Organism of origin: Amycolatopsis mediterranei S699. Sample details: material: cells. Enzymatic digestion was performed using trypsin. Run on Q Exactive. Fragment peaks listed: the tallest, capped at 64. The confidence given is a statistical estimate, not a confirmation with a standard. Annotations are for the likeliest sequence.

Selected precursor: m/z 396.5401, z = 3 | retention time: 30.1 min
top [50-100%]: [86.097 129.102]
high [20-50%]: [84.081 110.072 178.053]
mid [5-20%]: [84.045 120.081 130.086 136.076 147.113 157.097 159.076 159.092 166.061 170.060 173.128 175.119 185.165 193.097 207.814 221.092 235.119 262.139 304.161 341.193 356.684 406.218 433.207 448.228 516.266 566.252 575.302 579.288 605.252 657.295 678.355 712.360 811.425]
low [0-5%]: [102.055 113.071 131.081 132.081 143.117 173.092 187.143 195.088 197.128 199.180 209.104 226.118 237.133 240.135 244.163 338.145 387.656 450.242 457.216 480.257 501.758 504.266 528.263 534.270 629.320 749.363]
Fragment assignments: {"immonium E-H2O": 84.05, "immonium K-NH3": 84.08, "immonium L/I": 86.10, "immonium E": 102.06, "immonium H": 110.07, "a2": 129.10, "y1-NH3": 130.09, "immonium Y": 136.08, "y1": 147.11, "b2": 157.10, "int. GY-CO": 193.10, "int. HA": 209.10, "int. GY": 221.09, "int. VH": 237.13, "y2": 262.14, "int. HAE": 338.15, "y6²⁺": 356.68, "y7²⁺": 406.22, "int. GYVH": 457.22, "y4": 504.27, "y9²⁺": 516.27, "y5": 575.30, "y6": 712.36, "y7": 811.43}
Call: GVGYVHAEIDK
Reliability: 0.99
Formula: C53H82N14O17
Mass error: +0.2 ppm
Intensity explained: 61%
Bond coverage: 7 of 10
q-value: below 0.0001
Source protein: 3-hydroxyacyl-CoA dehydrogenase (RAM_13365, A0A9R0NV08)
Position in protein: 371-381